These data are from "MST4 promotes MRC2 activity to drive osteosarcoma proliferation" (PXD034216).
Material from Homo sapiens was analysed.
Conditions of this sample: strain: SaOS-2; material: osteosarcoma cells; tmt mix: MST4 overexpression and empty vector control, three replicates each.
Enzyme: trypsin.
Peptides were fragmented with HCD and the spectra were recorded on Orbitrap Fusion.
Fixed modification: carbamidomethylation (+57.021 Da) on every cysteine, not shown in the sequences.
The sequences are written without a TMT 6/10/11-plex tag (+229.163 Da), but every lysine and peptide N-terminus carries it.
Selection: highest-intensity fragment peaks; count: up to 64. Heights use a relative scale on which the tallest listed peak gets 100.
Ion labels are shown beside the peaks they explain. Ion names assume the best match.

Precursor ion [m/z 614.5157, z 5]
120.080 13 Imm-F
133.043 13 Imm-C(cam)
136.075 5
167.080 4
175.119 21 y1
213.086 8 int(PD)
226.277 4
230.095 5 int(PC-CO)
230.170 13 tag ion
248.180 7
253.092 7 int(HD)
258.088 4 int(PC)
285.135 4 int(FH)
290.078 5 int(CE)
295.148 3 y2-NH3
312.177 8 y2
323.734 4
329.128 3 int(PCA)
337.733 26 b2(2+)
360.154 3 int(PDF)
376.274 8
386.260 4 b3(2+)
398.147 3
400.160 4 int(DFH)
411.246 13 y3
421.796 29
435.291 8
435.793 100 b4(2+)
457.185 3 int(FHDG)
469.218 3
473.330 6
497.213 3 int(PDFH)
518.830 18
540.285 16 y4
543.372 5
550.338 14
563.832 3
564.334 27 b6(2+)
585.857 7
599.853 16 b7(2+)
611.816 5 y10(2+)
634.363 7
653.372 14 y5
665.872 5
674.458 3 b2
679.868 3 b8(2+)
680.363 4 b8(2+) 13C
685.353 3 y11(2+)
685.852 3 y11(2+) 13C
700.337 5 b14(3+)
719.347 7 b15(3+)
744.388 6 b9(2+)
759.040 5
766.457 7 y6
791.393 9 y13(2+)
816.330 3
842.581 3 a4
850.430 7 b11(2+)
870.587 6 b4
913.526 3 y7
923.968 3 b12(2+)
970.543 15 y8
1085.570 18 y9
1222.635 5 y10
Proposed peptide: SKPVPCACEPDFHDGFLLEVHR 99%
PTMs: only the fixed ones; Calculated mass: 3067.5414 Da; Precursor mass error: +0.2 ppm; Matched intensity: 76%; Backbone bonds with an ion: 18 of 21; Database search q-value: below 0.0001; Neutral mass: 3067.542 Da